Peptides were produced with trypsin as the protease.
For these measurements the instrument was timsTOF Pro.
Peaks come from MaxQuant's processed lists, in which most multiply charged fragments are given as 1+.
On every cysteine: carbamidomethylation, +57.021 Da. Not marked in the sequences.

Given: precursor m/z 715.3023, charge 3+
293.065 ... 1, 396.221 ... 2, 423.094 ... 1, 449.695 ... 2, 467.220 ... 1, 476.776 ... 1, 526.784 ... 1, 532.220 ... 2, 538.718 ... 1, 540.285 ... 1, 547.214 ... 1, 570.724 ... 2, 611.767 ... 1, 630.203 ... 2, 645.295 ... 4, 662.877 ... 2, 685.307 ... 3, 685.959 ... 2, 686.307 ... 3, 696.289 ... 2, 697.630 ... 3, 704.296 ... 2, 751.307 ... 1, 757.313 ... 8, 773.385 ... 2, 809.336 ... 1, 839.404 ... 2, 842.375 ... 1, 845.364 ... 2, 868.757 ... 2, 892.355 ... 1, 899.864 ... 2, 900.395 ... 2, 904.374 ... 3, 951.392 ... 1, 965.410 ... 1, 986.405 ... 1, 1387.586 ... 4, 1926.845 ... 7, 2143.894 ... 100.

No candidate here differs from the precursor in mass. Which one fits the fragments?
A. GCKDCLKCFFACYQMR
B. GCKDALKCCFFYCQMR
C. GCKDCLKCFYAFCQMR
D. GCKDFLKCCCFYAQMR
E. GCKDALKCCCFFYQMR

GCKDALKCCFFYCQMR, choice B. The number of matched b and y ions is 5 for A, 10 for B, 3 for C, 3 for D and 7 for E.

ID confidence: 99%
Marked peaks: {"b8^2+": 467.220, "b5": 532.220, "b9-17^2+": 538.718, "b10-18^2+": 611.767, "b6": 645.295, "b11-18^2+": 685.307, "y5": 757.313, "b7": 773.385, "y12^2+": 842.375, "y13^2+": 899.864, "y6": 904.374, "b11": 1387.586, "y14": 1926.845, "precursor": 2143.894}